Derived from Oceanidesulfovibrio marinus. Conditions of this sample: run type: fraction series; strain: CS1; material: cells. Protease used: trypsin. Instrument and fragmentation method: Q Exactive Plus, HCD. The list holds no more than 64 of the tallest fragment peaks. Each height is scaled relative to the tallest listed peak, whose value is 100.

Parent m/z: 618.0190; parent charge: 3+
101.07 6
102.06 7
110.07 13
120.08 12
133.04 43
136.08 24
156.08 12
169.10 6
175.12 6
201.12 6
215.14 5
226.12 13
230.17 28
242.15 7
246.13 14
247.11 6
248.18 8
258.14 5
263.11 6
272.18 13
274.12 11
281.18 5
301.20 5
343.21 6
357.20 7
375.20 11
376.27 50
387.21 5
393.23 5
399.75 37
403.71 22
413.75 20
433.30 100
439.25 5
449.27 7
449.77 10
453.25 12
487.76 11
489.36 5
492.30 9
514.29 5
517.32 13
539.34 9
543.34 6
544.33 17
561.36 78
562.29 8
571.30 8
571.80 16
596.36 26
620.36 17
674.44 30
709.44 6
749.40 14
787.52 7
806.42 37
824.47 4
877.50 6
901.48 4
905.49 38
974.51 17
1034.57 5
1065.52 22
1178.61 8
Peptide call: [TMT6plex]-YVQEGVC[Carbamidomethyl]LLQGK[TMT6plex]
Confidence: 99%
Next best: nothing close
Share of listed intensity explained: 60%
Bond coverage: 11 of 11
Stretches of unproven order: none
Fragment matches: 101.07 = imm Q, 102.06 = imm E, 133.04 = imm C(cam), 136.08 = imm Y, 230.17 = tag ion, 242.15 = int(LQ), 246.13 = int(C[Carbamidomethyl]L-CO), 274.12 = int(C[Carbamidomethyl]L), 281.18 = y3++, 376.27 = y1, 387.21 = int(C[Carbamidomethyl]LL), 393.23 = b1, 433.30 = y2, 492.30 = b2, 543.34 = y3-H2O, 544.33 = y3-NH3, 561.36 = y3, 620.36 = b3, 674.44 = y4, 749.40 = b4, 787.52 = y5, 806.42 = b5, 877.50 = a6, 905.49 = b6, 1065.52 = b7, 1178.61 = b8